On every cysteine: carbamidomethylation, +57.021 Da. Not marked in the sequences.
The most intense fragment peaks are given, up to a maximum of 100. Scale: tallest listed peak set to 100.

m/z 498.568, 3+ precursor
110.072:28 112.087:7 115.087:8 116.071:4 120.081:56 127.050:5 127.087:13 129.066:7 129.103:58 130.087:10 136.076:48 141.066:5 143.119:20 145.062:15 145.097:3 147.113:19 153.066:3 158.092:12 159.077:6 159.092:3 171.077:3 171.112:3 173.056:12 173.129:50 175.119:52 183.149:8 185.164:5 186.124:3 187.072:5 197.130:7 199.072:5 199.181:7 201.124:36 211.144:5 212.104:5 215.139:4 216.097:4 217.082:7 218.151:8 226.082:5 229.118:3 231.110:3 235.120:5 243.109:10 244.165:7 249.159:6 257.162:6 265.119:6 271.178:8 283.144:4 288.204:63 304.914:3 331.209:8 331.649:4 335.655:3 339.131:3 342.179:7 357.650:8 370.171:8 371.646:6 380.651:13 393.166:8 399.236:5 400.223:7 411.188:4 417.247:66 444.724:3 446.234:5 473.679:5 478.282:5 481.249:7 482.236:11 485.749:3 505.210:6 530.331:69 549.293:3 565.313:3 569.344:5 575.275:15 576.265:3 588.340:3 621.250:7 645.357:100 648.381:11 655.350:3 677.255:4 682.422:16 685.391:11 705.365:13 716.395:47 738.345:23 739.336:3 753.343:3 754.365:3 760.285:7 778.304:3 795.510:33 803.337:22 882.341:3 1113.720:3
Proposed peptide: DGGKM[+15.9949]DGTADIEIR, very strong
Mods: oxidation on M5
Calculated mass: 1492.6828 Da
Matched intensity: 39%
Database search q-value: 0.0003
From protein: Phosphoheptose isomerase (lpcA, A0A157J8X1)
Taxon: Enterobacter cloacae
Precursor neutral mass: 1492.682 Da
Ion assignments:
175.119  y1
288.204  y2
417.247  y3
530.331  y4
645.357  y5
716.395  y6
173.056  b2
505.210  b5
677.255  b7
339.131  b7 2+
778.304  b8
158.092  y1-NH3
271.178  y2-NH3
399.236  y3-H2O
400.223  y3-NH3
171.077  b4-NH3 2+
760.285  b8-H2O
380.651  b8-H2O 2+
473.679  b10-H2O 2+
145.062  a2
112.087  imm R-NH3

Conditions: The sample under study is from Enterobacter cloacae. Sample conditions: strain: ATCC 23355; material: cell lysate; extract: streptavidin enrichment of click-labelled proteins. The sample was digested using trypsin. The spectra were recorded on Q Exactive Plus. Processing: isotope clusters collapsed and converted to charge 1; other peaks left as measured.